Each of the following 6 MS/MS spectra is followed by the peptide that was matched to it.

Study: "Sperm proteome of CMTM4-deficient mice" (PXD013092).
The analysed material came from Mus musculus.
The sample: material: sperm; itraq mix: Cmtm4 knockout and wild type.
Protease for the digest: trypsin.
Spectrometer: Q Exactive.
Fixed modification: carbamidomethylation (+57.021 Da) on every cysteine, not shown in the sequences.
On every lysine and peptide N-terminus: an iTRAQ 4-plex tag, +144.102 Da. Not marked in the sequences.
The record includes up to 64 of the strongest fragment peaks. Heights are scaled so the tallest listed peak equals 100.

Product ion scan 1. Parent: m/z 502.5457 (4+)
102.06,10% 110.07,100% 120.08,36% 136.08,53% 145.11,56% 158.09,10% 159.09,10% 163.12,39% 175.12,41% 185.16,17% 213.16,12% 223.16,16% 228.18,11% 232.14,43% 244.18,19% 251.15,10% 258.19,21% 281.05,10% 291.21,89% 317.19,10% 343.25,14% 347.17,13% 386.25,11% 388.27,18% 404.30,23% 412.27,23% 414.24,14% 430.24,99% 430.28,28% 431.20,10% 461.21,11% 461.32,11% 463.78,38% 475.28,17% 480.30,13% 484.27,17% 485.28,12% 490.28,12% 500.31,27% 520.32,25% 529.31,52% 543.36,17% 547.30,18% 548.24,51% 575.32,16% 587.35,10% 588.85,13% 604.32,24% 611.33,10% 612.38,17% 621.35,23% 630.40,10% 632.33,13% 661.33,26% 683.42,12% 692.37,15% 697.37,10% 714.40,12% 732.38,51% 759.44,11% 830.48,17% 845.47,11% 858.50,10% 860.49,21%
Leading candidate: ATLLSAEHIVIATGGRPR with an M+1 precursor
Assignment confidence: very strong, 99%
Alternative assignments: none found
Ion assignments:
102.06,10% [imm(E)] 110.07,100% [imm(H)] 120.08,36% [?] 136.08,53% [?] 145.11,56% [intact tag] 158.09,10% [y1-NH3+] 159.09,10% [?] 163.12,39% [?] 175.12,41% [y1+] 185.16,17% [?] 213.16,12% [?] 223.16,16% [?] 228.18,11% [?] 232.14,43% [?] 244.18,19% [?] 251.15,10% [?] 258.19,21% [?] 281.05,10% [?] 291.21,89% [?] 317.19,10% [b2+] 343.25,14% [?] 347.17,13% [?] 386.25,11% [?] 388.27,18% [?] 404.30,23% [?] 412.27,23% [b3-H2O+] 414.24,14% [y8++] 430.24,99% [?] 430.28,28% [b3+] 431.20,10% [?] 461.21,11% [?] 461.32,11% [?] 463.78,38% [y9++] 475.28,17% [?] 480.30,13% [?] 484.27,17% [b8++] 485.28,12% [?] 490.28,12% [?] 500.31,27% [?] 520.32,25% [y10++] 529.31,52% [?] 543.36,17% [b4+] 547.30,18% [?] 548.24,51% [?] 575.32,16% [?] 587.35,10% [?] 588.85,13% [y11++] 604.32,24% [?] 611.33,10% [?] 612.38,17% [b5-H2O+] 621.35,23% [?] 630.40,10% [b5+] 632.33,13% [?] 661.33,26% [?] 683.42,12% [b6-H2O+] 692.37,15% [?] 697.37,10% [y7-NH3+] 714.40,12% [y7+] 732.38,51% [?] 759.44,11% [?] 830.48,17% [b7+] 845.47,11% [?] 858.50,10% [?] 860.49,21% [?]

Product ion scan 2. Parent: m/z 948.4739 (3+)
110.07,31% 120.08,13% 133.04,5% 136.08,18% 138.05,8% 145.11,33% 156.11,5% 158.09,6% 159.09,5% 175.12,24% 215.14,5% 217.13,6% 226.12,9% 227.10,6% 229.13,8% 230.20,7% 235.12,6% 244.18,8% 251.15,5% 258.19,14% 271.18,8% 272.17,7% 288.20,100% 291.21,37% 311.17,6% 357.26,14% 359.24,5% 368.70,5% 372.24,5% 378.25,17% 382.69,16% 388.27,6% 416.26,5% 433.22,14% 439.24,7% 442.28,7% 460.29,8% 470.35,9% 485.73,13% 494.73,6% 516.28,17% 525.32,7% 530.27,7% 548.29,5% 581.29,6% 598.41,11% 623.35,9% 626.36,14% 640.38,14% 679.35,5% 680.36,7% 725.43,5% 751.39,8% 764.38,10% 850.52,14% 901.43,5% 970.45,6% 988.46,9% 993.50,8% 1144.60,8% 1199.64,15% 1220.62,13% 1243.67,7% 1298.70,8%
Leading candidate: SSNPPHIFASADNAYQCLVTFSK with an M+1 precursor
Assignment confidence: strong, 85%
Alternative assignments: none found
Ion assignments:
110.07,31% [imm(H)] 120.08,13% [imm(F)] 133.04,5% [imm(C(cam))] 136.08,18% [imm(Y)] 138.05,8% [?] 145.11,33% [intact tag] 156.11,5% [?] 158.09,6% [?] 159.09,5% [?] 175.12,24% [?] 215.14,5% [?] 217.13,6% [?] 226.12,9% [?] 227.10,6% [?] 229.13,8% [?] 230.20,7% [?] 235.12,6% [?] 244.18,8% [?] 251.15,5% [?] 258.19,14% [?] 271.18,8% [?] 272.17,7% [?] 288.20,100% [?] 291.21,37% [y1+] 311.17,6% [?] 357.26,14% [?] 359.24,5% [?] 368.70,5% [?] 372.24,5% [?] 378.25,17% [y2+] 382.69,16% [b6++] 388.27,6% [?] 416.26,5% [?] 433.22,14% [b3+] 439.24,7% [b7++] 442.28,7% [?] 460.29,8% [?] 470.35,9% [?] 485.73,13% [?] 494.73,6% [?] 516.28,17% [?] 525.32,7% [y3+] 530.27,7% [b4+] 548.29,5% [b9++] 581.29,6% [?] 598.41,11% [?] 623.35,9% [?] 626.36,14% [y4+] 640.38,14% [?] 679.35,5% [?] 680.36,7% [?] 725.43,5% [y5+] 751.39,8% [?] 764.38,10% [b6+] 850.52,14% [?] 901.43,5% [y15-NH3++] 970.45,6% [?] 988.46,9% [?] 993.50,8% [?] 1144.60,8% [?] 1199.64,15% [?] 1220.62,13% [?] 1243.67,7% [?] 1298.70,8% [?]

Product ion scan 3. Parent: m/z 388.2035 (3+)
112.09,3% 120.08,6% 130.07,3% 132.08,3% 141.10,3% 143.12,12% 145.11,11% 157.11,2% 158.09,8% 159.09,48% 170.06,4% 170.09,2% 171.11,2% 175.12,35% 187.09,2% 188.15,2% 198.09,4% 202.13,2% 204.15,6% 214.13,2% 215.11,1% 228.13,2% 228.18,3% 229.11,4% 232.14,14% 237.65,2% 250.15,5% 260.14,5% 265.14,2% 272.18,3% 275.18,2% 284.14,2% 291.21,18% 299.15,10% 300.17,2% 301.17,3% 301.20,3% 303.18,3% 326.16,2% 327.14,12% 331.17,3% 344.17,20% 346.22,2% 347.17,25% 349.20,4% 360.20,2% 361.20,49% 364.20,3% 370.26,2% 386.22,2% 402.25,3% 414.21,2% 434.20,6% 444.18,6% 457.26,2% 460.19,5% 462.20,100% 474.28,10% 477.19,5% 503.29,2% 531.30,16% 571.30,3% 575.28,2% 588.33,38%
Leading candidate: SN[Deamidated]DIGGLWR
Assignment confidence: very strong, 99%
Alternative assignments: none found
Ion assignments:
112.09,3% [imm(R-NH3)] 120.08,6% [?] 130.07,3% [?] 132.08,3% [?] 141.10,3% [?] 143.12,12% [IG-CO internal] 145.11,11% [intact tag] 157.11,2% [y1-H2O+] 158.09,8% [y1-NH3+] 159.09,48% [imm(W)] 170.06,4% [?] 170.09,2% [?] 171.11,2% [IG internal] 175.12,35% [y1+] 187.09,2% [?] 188.15,2% [?] 198.09,4% [?] 202.13,2% [?] 204.15,6% [a1+] 214.13,2% [?] 215.11,1% [?] 228.13,2% [IGG internal] 228.18,3% [?] 229.11,4% [?] 232.14,14% [b1+] 237.65,2% [y3++] 250.15,5% [?] 260.14,5% [?] 265.14,2% [?] 272.18,3% [LW-CO internal] 275.18,2% [?] 284.14,2% [?] 291.21,18% [?] 299.15,10% [?] 300.17,2% [LW internal] 301.17,3% [?] 301.20,3% [?] 303.18,3% [?] 326.16,2% [?] 327.14,12% [?] 331.17,3% [?] 344.17,20% [y2-NH3+] 346.22,2% [?] 347.17,25% [b2+] 349.20,4% [?] 360.20,2% [?] 361.20,49% [y2+] 364.20,3% [?] 370.26,2% [?] 386.22,2% [?] 402.25,3% [?] 414.21,2% [GGLW internal] 434.20,6% [a3+] 444.18,6% [b3-H2O+] 457.26,2% [y3-NH3+] 460.19,5% [?] 462.20,100% [b3+] 474.28,10% [y3+] 477.19,5% [?] 503.29,2% [?] 531.30,16% [y4+] 571.30,3% [y5-NH3+] 575.28,2% [b4+] 588.33,38% [y5+]

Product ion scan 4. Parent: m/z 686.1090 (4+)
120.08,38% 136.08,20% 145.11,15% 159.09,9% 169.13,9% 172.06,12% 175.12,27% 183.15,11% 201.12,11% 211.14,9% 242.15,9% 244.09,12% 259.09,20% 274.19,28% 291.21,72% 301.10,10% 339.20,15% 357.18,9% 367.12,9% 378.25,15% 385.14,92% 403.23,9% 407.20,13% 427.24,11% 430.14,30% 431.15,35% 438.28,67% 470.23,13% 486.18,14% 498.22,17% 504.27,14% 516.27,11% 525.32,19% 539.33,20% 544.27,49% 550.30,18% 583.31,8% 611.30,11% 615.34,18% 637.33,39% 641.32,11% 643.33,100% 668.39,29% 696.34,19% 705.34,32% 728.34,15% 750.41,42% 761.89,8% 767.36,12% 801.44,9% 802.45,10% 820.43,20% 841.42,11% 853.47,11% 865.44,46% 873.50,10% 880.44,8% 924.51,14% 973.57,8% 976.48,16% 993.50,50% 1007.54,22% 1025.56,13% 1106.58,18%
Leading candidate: FDHVPLATPN[Deamidated]GDILIQDLSFEVR
Assignment confidence: strong, 90%
Alternative assignments: none found
Ion assignments:
120.08,38% [imm(F)] 136.08,20% [?] 145.11,15% [intact tag] 159.09,9% [?] 169.13,9% [?] 172.06,12% [?] 175.12,27% [y1+] 183.15,11% [PL-CO internal] 201.12,11% [LS internal] 211.14,9% [PL internal] 242.15,9% [IQ internal] 244.09,12% [QD internal] 259.09,20% [?] 274.19,28% [y2+] 291.21,72% [?] 301.10,10% [?] 339.20,15% [?] 357.18,9% [IQD internal] 367.12,9% [?] 378.25,15% [?] 385.14,92% [PN[Deamidated]GD internal] 403.23,9% [y3+] 407.20,13% [b2+] 427.24,11% [b6++] 430.14,30% [?] 431.15,35% [?] 438.28,67% [?] 470.23,13% [?] 486.18,14% [?] 498.22,17% [PN[Deamidated]GDI internal] 504.27,14% [b8-H2O++] 516.27,11% [a3+] 525.32,19% [?] 539.33,20% [?] 544.27,49% [b3+] 550.30,18% [y4+] 583.31,8% [?] 611.30,11% [PN[Deamidated]GDIL internal] 615.34,18% [a4+] 637.33,39% [y5+] 641.32,11% [?] 643.33,100% [b4+] 668.39,29% [?] 696.34,19% [b12-H2O++] 705.34,32% [b12++] 728.34,15% [?] 750.41,42% [y6+] 761.89,8% [b13++] 767.36,12% [?] 801.44,9% [?] 802.45,10% [?] 820.43,20% [?] 841.42,11% [?] 853.47,11% [b6+] 865.44,46% [y7+] 873.50,10% [?] 880.44,8% [?] 924.51,14% [b7+] 973.57,8% [?] 976.48,16% [y8-NH3+] 993.50,50% [y8+] 1007.54,22% [b8-H2O+] 1025.56,13% [b8+] 1106.58,18% [y9+]

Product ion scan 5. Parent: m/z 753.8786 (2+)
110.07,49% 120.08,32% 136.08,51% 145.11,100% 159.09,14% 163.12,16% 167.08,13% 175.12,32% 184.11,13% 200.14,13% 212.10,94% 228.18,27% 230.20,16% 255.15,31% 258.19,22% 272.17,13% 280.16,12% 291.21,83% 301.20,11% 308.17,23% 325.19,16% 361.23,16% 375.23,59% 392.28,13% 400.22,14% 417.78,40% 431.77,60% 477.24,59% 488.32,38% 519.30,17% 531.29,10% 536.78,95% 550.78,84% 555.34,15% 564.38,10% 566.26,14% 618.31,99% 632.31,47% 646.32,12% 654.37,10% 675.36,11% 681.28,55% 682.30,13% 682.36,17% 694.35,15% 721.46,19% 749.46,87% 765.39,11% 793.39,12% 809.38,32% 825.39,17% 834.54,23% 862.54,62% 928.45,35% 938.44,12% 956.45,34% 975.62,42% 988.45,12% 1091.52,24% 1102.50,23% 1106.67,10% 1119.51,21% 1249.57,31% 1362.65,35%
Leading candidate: LFNYMYSTAPR
Assignment confidence: very strong, 98%
Alternative assignments: none found
Ion assignments:
110.07,49% [?] 120.08,32% [imm(F)] 136.08,51% [imm(Y)] 145.11,100% [intact tag] 159.09,14% [?] 163.12,16% [?] 167.08,13% [?] 175.12,32% [y1+] 184.11,13% [?] 200.14,13% [?] 212.10,94% [?] 228.18,27% [?] 230.20,16% [a1+] 255.15,31% [y2-NH3+] 258.19,22% [b1+] 272.17,13% [y2+] 280.16,12% [?] 291.21,83% [?] 301.20,11% [?] 308.17,23% [?] 325.19,16% [?] 361.23,16% [?] 375.23,59% [?] 392.28,13% [?] 400.22,14% [?] 417.78,40% [?] 431.77,60% [?] 477.24,59% [?] 488.32,38% [?] 519.30,17% [b3+] 531.29,10% [y5+] 536.78,95% [?] 550.78,84% [?] 555.34,15% [?] 564.38,10% [?] 566.26,14% [?] 618.31,99% [?] 632.31,47% [?] 646.32,12% [?] 654.37,10% [a4+] 675.36,11% [?] 681.28,55% [?] 682.30,13% [?] 682.36,17% [b4+] 694.35,15% [y6+] 721.46,19% [?] 749.46,87% [?] 765.39,11% [?] 793.39,12% [?] 809.38,32% [?] 825.39,17% [y7+] 834.54,23% [?] 862.54,62% [?] 928.45,35% [?] 938.44,12% [?] 956.45,34% [?] 975.62,42% [?] 988.45,12% [y8+] 1091.52,24% [?] 1102.50,23% [y9+] 1106.67,10% [?] 1119.51,21% [?] 1249.57,31% [y10+] 1362.65,35% [?]

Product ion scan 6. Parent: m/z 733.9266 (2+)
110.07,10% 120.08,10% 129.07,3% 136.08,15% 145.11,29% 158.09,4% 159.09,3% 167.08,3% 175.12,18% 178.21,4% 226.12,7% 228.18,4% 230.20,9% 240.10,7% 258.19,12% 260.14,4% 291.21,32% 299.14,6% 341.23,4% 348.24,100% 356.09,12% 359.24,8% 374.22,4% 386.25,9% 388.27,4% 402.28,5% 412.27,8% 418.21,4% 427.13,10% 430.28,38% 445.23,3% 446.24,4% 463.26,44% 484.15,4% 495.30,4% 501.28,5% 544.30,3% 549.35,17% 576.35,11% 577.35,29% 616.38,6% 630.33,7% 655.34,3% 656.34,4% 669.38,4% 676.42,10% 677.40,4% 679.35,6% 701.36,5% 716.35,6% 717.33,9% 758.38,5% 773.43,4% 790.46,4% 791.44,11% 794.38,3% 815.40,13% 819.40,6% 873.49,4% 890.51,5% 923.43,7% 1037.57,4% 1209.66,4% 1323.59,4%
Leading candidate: LTAFVNTLN[Deamidated]GK
Assignment confidence: very strong, 99%
Alternative assignments: none found
Ion assignments:
110.07,10% [?] 120.08,10% [imm(F)] 129.07,3% [?] 136.08,15% [?] 145.11,29% [intact tag] 158.09,4% [?] 159.09,3% [?] 167.08,3% [?] 175.12,18% [?] 178.21,4% [?] 226.12,7% [?] 228.18,4% [?] 230.20,9% [a1+] 240.10,7% [?] 258.19,12% [b1+] 260.14,4% [?] 291.21,32% [y1+] 299.14,6% [?] 341.23,4% [b2-H2O+] 348.24,100% [y2+] 356.09,12% [?] 359.24,8% [b2+] 374.22,4% [?] 386.25,9% [?] 388.27,4% [?] 402.28,5% [a3+] 412.27,8% [b3-H2O+] 418.21,4% [?] 427.13,10% [?] 430.28,38% [b3+] 445.23,3% [?] 446.24,4% [y3-NH3+] 463.26,44% [y3+] 484.15,4% [?] 495.30,4% [?] 501.28,5% [?] 544.30,3% [?] 549.35,17% [a4+] 576.35,11% [y4+] 577.35,29% [b4+] 616.38,6% [?] 630.33,7% [?] 655.34,3% [?] 656.34,4% [?] 669.38,4% [?] 676.42,10% [b5+] 677.40,4% [y5+] 679.35,6% [?] 701.36,5% [?] 716.35,6% [?] 717.33,9% [?] 758.38,5% [?] 773.43,4% [b6-NH3+] 790.46,4% [b6+] 791.44,11% [y6+] 794.38,3% [?] 815.40,13% [?] 819.40,6% [?] 873.49,4% [?] 890.51,5% [y7+] 923.43,7% [?] 1037.57,4% [y8+] 1209.66,4% [y10+] 1323.59,4% [?]